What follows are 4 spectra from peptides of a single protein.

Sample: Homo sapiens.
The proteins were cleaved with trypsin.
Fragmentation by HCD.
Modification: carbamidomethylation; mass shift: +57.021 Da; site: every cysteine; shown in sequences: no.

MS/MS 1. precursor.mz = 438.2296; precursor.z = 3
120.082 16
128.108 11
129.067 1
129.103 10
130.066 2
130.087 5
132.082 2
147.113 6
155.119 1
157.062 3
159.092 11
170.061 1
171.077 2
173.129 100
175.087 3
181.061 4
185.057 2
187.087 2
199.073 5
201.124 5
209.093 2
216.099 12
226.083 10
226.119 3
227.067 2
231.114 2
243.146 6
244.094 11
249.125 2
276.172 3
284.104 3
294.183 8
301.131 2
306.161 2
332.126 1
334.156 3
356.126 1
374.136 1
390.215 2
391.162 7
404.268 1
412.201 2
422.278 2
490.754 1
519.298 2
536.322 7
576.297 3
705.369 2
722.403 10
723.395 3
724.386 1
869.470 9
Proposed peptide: SINEFWNKFK (very high, 99%)
Fragment matches:
120.082: imm F
129.103: y1-H2O
130.087: y1-NH3
147.113: y1
159.092: imm W
173.129: a2
201.124: b2
216.099: internal NE-CO
226.083: internal NE-H2O
243.146: internal NK
244.094: internal NE
276.172: y2-H2O
294.183: y2
301.131: internal WN
306.161: internal FW-CO
334.156: internal FW
390.215: internal NKF
391.162: internal NEF
404.268: y3-H2O
422.278: y3
490.754: y7-H2O++
519.298: y4-NH3
536.322: y4
576.297: internal FWNK
705.369: y5-NH3
722.403: y5
869.470: y6

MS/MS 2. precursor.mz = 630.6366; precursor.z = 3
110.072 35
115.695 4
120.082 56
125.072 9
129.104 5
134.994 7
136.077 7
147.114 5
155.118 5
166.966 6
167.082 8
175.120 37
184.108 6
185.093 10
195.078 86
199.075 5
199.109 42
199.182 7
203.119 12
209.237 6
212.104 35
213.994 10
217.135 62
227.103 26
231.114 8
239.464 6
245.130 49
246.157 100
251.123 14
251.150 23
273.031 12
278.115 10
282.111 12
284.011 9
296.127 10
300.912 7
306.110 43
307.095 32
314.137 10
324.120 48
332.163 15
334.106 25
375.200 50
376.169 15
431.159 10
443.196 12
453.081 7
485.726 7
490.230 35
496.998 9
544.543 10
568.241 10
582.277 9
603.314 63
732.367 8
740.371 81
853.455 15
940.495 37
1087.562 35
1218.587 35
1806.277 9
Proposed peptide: NPESPFMFSLHLN(deam)EAR (very high, 99%)
Fragment matches:
110.072: imm H
120.082: imm F
167.082: internal SP-H2O
175.120: y1
184.108: a2
185.093: internal SP
195.078: b2-NH3
199.109: internal PE-CO
212.104: b2
217.135: internal PF-CO
227.103: internal PE
245.130: internal PF
246.157: y2
251.150: internal LH
296.127: internal PES-H2O
314.137: internal PES
324.120: b3-NH3
332.163: internal SPF
375.200: y3
376.169: internal PFM
490.230: y4
603.314: y5
740.371: y6
853.455: y7
940.495: y8
1087.562: y9
1218.587: y10

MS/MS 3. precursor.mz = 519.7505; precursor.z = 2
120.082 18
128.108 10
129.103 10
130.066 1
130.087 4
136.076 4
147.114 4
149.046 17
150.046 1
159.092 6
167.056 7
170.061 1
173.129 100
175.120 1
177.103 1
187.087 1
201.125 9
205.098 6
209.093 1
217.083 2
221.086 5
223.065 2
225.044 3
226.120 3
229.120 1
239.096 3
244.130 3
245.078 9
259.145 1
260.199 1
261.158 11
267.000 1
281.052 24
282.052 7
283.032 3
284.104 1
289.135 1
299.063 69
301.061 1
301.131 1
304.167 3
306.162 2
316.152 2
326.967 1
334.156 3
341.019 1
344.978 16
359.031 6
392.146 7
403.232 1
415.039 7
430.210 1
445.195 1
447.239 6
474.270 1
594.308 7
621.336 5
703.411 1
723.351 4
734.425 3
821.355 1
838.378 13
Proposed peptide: SIN(deam)EFWNK (very high, 99%)
Fragment matches:
120.082: imm F
129.103: y1-H2O
130.087: y1-NH3
147.114: y1
159.092: imm W
173.129: a2
201.125: b2
217.083: internal N(deam)E-CO
229.120: internal IN(deam)
244.130: y2-NH3
245.078: internal N(deam)E
261.158: y2
301.131: internal WN
306.162: internal FW-CO
316.152: b3
334.156: internal FW
392.146: internal N(deam)EF
430.210: y3-NH3
445.195: b4
447.239: y3
594.308: y4
723.351: y5
821.355: y6-NH3
838.378: y6

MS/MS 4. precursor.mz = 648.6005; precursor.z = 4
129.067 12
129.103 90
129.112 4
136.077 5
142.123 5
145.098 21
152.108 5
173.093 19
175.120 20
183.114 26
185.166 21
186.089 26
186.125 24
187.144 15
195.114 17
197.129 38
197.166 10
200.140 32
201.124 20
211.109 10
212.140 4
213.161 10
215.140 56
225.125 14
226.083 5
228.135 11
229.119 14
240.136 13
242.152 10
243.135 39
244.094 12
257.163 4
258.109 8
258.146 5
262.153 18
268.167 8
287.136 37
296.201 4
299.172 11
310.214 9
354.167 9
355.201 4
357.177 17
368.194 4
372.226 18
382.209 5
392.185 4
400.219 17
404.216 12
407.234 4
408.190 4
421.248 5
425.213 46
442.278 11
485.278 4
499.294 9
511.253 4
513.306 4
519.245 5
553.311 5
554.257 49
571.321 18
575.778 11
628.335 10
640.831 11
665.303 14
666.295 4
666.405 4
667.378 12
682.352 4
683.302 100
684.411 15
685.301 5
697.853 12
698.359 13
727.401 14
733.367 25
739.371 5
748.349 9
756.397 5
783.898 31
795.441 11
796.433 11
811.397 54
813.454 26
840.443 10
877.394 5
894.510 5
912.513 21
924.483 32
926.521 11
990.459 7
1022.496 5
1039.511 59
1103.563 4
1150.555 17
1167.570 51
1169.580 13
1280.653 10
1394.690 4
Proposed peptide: GKKQELEVLTANIQDLKEEYSR (very high, 98%)
Fragment matches:
136.077: imm Y
145.098: internal TA-CO
173.093: internal TA
175.120: y1
185.166: internal VL-CO
186.089: internal AN
186.125: b2
187.144: internal LT-CO
197.129: internal LT-H2O
200.140: internal NI-CO
201.124: internal EV-CO
211.109: internal EV-H2O
213.161: internal VL
215.140: internal LT
225.125: internal EL-H2O
228.135: internal NI
229.119: internal EV
240.136: internal KE-H2O
242.152: internal IQ
243.135: internal EL
244.094: internal QD
257.163: internal KQ
258.109: internal QE
258.146: internal KE
262.153: y2
287.136: internal TAN
299.172: internal ANI
357.177: internal IQD
400.219: internal LTAN
407.234: b7++
408.190: y3-NH3
425.213: y3
442.278: b4
485.278: internal QDLK
499.294: internal KQEL
511.253: y8-H2O++
513.306: b9++
553.311: b5-H2O
554.257: y4
571.321: b5
575.778: y9-NH3++
640.831: y10++
665.303: y5-H2O
666.405: b6-H2O
667.378: b6-NH3
683.302: y5
684.411: b6
697.853: y11++
698.359: y11++ isotope
733.367: y12++
783.898: y13++
795.441: b7-H2O
796.433: b7-NH3
811.397: y6
813.454: b7
840.443: y14++
894.510: b8-H2O
912.513: b8
924.483: y7
1022.496: y8-NH3
1039.511: y8
1150.555: y9-NH3
1167.570: y9
1280.653: y10
1394.690: y11

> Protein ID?
Kinetochore protein Spc25 (SPC25, Q9HBM1).

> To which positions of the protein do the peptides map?
SINEFWNK (12-19), SINEFWNKFK (12-21), GKKQELEVLTANIQDLKEEYSR (91-112), NPESPFMFSLHLNEAR (165-180).

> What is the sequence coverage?
Sequence coverage is 21% (48 of 224 residues).